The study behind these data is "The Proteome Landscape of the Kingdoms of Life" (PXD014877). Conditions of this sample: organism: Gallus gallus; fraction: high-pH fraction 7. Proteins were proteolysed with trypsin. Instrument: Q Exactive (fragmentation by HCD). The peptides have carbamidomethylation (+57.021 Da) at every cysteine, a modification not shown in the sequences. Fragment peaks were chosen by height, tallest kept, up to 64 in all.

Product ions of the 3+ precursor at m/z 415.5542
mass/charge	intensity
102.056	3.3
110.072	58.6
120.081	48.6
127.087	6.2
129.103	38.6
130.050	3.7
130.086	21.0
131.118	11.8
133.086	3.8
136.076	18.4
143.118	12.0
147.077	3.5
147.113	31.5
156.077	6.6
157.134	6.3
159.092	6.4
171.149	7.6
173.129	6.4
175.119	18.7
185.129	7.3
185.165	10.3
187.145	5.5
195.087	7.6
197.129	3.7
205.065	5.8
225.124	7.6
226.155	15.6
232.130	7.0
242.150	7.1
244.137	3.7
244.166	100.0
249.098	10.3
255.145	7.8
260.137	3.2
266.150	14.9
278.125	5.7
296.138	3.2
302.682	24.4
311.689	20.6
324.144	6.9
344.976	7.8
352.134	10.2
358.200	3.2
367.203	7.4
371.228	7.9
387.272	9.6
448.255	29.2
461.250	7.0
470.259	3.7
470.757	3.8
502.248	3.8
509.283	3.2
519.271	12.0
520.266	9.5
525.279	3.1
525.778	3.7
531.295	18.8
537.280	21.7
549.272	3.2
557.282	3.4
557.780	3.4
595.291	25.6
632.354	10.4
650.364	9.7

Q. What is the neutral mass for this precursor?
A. M = (m/z − 1.00728) × 3 = 1243.641 Da.

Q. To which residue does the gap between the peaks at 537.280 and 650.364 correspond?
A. The separation is 113.084, consistent with leucine or isoleucine (L/I) at residue mass 113.084.

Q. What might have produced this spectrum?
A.
* LQHGTIM(ox)GFPK, probability 99%

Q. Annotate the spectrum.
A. 147.113: y(1) +K; 244.166: y(2) +P; 448.255: y(4) +GF; 595.291: y(5) +M(ox); 242.150: b(2) +LQ; 537.280: b(5) +HGT; 650.364: b(6) +I; 129.103: y(1)-H2O; 130.086: y(1)-NH3; 226.155: y(2)-H2O; 531.295: y(5)-CH4SO; 557.282: y(10)-H2O^2; 225.124: b(2)-NH3; 519.271: b(5)-H2O; 260.137: b(5)-H2O^2; 632.354: b(6)-H2O; 509.283: a(5); 195.087: internal-HG; 205.065: internal-M(ox)G; 278.125: internal-HGT-H2O; 296.138: internal-HGT; 352.134: internal-M(ox)GF; 110.072: imm(H); 120.081: imm(F); 557.780: y(10)-H2O^2 M+1

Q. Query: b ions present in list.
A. b2, b5 and b6.

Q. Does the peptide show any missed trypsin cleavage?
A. None were missed.

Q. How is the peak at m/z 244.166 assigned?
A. m/z 244.166 is identified as y(2), representing the last 2 residues (PK), charge 1+.